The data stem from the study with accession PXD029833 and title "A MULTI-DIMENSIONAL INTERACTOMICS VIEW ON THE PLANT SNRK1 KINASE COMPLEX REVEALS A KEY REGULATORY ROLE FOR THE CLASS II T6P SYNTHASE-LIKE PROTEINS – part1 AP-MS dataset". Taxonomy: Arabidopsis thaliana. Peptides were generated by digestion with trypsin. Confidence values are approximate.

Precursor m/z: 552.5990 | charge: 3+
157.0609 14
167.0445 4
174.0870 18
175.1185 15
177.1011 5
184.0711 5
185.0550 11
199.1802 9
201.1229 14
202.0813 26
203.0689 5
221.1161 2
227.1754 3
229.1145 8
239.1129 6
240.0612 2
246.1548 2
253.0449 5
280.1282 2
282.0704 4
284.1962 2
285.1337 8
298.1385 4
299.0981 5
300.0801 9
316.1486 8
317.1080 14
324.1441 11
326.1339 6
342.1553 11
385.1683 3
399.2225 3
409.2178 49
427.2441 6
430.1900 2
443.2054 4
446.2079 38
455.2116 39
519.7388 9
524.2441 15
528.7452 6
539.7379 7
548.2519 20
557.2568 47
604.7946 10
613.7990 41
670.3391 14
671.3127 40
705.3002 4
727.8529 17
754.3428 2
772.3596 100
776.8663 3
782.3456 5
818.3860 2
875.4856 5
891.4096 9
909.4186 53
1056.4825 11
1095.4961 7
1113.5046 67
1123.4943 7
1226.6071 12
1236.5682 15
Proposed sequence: NSDLIGFHTFDYAR
Assignment confidence: 99%
Alternative assignments: -
Modifications: none
Formula: C75H106N20O23
Theoretical neutral mass: 1654.7740 Da
Error: +0.7 ppm
Intensity explained: 84%
Bonds covered: 12 of 13
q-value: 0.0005
Measured neutral mass: 1654.775 Da
Cleavage: one end was not made by the enzyme
Order not fixed by the main ion series: N1-S2
Assigned peaks: y1 = 175.1185, y2 = 246.1548, y3 = 409.2178, y4 = 524.2441, y5 = 671.3127, y6 = 772.3596, y7 = 909.4186, y7++ = 455.2116, y8 = 1056.4825, y8++ = 528.7452, y9 = 1113.5046, y9++ = 557.2568, y10++ = 613.7990, y11++ = 670.3391, y12++ = 727.8529, b2 = 202.0813, b3 = 317.1080, b4 = 430.1900, y6-H2O = 754.3428, y7-H2O = 891.4096, y7-H2O++ = 446.2079, y8-H2O++ = 519.7388, y9-H2O = 1095.4961, y9-H2O++ = 548.2519, y10-H2O++ = 604.7946, b2-H2O = 184.0711, b2-NH3 = 185.0550, b3-H2O = 299.0981, b3-NH3 = 300.0801, a2 = 174.0870, int LI-CO = 199.1802, int LI = 227.1754, int HT = 239.1129, int LIG = 284.1962, int FH = 285.1337, int SDL-H2O = 298.1385, int SDL = 316.1486, int GFH = 342.1553, int DLIG = 399.2225, int GFHT = 443.2054